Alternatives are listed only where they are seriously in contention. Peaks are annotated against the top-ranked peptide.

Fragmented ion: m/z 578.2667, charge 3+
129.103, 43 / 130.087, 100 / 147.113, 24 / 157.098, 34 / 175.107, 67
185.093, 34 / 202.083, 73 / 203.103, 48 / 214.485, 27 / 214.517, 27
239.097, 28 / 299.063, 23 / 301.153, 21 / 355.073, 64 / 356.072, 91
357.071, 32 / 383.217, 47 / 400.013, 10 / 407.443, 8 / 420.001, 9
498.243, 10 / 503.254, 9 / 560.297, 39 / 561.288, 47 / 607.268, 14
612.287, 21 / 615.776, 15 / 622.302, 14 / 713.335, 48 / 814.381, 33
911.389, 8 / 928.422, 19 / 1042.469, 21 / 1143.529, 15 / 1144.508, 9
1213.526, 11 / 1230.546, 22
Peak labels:
y3 +HAR 383.217
y4 +D 498.243
y5 +N 612.287
y6 +T 713.335
y7 +T 814.381
y8 +N 928.422
y9 +N 1042.469
y10 +T 1143.529
y11 +S 1230.546
y11 2+ 615.776
b2 +TT 203.103
b5 +SNV 503.254
y8-NH3 911.389
y11-NH3 1213.526
y11-NH3 2+ 607.268
b2-H2O 185.093
a2 175.107
internal-SNV 301.153
Candidate: TTSNVSTNNTTNDHAR (99%)
Modified residues: none
Error: +0.6 ppm
Explained intensity: 40%
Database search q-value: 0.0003
From protein: Uncharacterized protein (PF3D7_1115800, Q8IIK7)
Measured neutral mass: 1731.778 Da

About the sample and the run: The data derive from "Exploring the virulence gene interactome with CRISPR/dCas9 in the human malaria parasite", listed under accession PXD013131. Organism: Plasmodium falciparum 3D7. Formaldehyde cross-linked ring-stage parasites, nuclear chromatin sonicated, anti-HA immunoprecipitation of dCas9-3HA, on-bead trypsin/LysC digestion, C18 StageTip desalting; nanoLC-MS/MS data-dependent label-free on Q Exactive HF-X. The digestion used trypsin. Instrument: Q Exactive HF-X; fragmentation: HCD.